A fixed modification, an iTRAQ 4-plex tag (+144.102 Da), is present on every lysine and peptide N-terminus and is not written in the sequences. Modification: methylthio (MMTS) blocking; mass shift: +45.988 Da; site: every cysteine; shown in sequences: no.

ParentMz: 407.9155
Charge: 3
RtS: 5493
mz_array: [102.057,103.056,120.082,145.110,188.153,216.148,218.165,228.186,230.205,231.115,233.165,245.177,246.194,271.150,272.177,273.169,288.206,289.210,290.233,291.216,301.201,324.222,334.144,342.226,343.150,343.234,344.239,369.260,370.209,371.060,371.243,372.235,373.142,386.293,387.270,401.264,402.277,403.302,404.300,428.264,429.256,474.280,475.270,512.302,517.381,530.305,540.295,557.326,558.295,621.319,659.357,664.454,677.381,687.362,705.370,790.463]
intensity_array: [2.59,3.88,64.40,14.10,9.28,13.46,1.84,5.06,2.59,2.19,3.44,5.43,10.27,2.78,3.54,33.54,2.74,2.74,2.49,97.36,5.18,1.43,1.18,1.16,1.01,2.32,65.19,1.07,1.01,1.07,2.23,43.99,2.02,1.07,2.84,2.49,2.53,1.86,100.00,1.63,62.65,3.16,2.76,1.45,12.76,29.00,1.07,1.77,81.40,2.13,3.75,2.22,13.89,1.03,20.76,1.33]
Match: AGVGEFILK 99%
Molecular formula: C52[13C]6H96N12[15N]2O14 | Calculated mass: 1220.7372 Da | Mass error: -10.3 ppm | Matched intensity: 87%
Annotated peaks:
  291.22 y1 +K
  404.30 y2 +L
  517.38 y3 +I
  664.45 y4 +F
  216.15 b1 +A
  273.17 b2 +G
  372.24 b3 +V
  429.26 b4 +G
  558.30 b5 +E
  705.37 b6 +F
  387.27 y2-NH3
  324.22 y4-NH3++
  540.30 b5-H2O
  687.36 b6-H2O
  188.15 a1
  245.18 a2
  344.24 a3
  401.26 a4
  530.31 a5
  120.08 imm F
  145.11 whole tag

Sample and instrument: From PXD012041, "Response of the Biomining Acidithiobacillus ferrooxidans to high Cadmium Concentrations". The sample analysed here came from Acidithiobacillus ferrooxidans ATCC 53993. Sample conditions: strain: ATCC 53993; material: cells; itraq mix: control (114), adapted to 100 mM CdSO4 (115), 60 min shock in 75 mM CdSO4 (116). Cleaved with trypsin. The peptides were measured on TripleTOF 5600.